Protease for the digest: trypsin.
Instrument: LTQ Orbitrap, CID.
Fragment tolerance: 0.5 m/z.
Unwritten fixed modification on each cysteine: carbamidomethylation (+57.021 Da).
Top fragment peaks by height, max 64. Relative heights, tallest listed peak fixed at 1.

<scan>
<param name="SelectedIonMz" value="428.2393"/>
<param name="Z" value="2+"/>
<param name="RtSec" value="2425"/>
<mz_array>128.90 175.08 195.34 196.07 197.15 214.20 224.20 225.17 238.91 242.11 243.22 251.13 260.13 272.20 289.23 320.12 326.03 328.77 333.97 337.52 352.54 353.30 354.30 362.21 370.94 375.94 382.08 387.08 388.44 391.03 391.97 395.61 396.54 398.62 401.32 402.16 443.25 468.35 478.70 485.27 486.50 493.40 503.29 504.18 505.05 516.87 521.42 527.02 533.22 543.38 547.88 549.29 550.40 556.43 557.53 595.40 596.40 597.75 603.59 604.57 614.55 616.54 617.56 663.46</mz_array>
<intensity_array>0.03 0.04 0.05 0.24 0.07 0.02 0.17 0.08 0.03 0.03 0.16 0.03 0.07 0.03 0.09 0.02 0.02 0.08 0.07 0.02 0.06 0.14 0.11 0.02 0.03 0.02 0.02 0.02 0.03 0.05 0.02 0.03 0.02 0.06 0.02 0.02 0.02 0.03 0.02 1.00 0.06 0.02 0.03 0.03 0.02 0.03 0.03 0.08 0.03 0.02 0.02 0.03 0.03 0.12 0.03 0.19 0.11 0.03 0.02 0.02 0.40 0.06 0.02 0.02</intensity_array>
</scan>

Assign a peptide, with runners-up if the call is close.
QIEPVNR
Est. probability: 99%

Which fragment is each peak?
175.08 = y1 | 289.23 = y2 | 388.44 = y3 | 485.27 = y4 | 243.22 = y4++ | 614.55 = y5 | 242.11 = b2 | 272.20 = y2-NH3 | 224.20 = b2-H2O | 353.30 = b3-H2O | 549.29 = b5-H2O | 550.40 = b5-NH3 | 663.46 = b6-H2O

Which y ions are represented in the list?
y1, y2, y3, y4 and y5.

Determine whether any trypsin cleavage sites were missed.
Missed sites: 0.

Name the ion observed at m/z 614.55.
Ion: y5. m/z: 614.55. Corresponds to the last 5 residues (EPVNR), charge 1+.

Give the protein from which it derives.
Anillin (ANLN, A0AAA9T689), residues 1065 to 1071.